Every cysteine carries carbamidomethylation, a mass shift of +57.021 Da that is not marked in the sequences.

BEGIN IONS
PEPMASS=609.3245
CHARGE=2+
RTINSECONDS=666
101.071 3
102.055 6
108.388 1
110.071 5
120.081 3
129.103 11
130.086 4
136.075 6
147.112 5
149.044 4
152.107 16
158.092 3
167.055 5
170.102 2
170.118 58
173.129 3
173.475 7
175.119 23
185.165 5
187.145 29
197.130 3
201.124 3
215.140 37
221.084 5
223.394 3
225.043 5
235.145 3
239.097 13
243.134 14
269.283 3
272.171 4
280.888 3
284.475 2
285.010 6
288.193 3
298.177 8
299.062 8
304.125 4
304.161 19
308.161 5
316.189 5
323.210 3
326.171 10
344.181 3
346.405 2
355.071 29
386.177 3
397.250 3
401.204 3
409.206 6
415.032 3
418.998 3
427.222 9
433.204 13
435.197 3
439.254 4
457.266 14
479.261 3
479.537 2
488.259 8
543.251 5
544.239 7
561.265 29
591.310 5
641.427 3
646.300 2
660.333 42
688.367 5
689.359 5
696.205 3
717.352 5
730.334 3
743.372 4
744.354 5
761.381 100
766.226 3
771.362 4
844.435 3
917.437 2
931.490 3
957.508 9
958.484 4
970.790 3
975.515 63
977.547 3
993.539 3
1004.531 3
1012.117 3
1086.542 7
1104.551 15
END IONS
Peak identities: 101.071: imm. Q | 102.055: imm. E | 158.092: y(1)-NH3 | 173.129: internal TV-CO | 175.119: y(1) | 201.124: internal TV | 215.140: a(2) | 243.134: b(2) | 288.193: internal K[+86.0368]T-CO | 298.177: internal K[+86.0368]T-H2O | 304.161: y(2) | 316.189: internal K[+86.0368]T | 326.171: internal EK[+86.0368]-H2O | 344.181: internal EK[+86.0368] | 433.204: y(3) | 439.254: b(3)-H2O | 457.266: b(3) | 488.259: y(7)^2 | 543.251: y(4)-H2O | 544.239: y(4)-NH3 | 561.265: y(4) | 660.333: y(5) | 743.372: y(6)-H2O | 744.354: y(6)-NH3 | 761.381: y(6) | 957.508: y(7)-H2O | 958.484: y(7)-NH3 | 975.515: y(7) | 1086.542: y(8)-H2O | 1104.551: y(8)
Match: LEK[+86.0368]TVQEER
Confidence in the match: 0.90
Modifications: hydroxyisobutyrylation on K3
Formula: C51H88N14O20
Precursor error: +3.7 ppm
Matched intensity: 57%
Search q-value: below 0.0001
Protein: Calcium-binding and coiled-coil domain-containing protein 1 (Calcoco1, Q8CGU1)
Position in protein: 436-444
Species: Mus musculus

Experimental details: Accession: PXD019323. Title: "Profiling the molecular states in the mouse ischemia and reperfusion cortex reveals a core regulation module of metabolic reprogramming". Organism of origin: Mus musculus. Digestion of the proteins employed trypsin. MS2 spectra: HCD, acquired on Q Exactive Plus.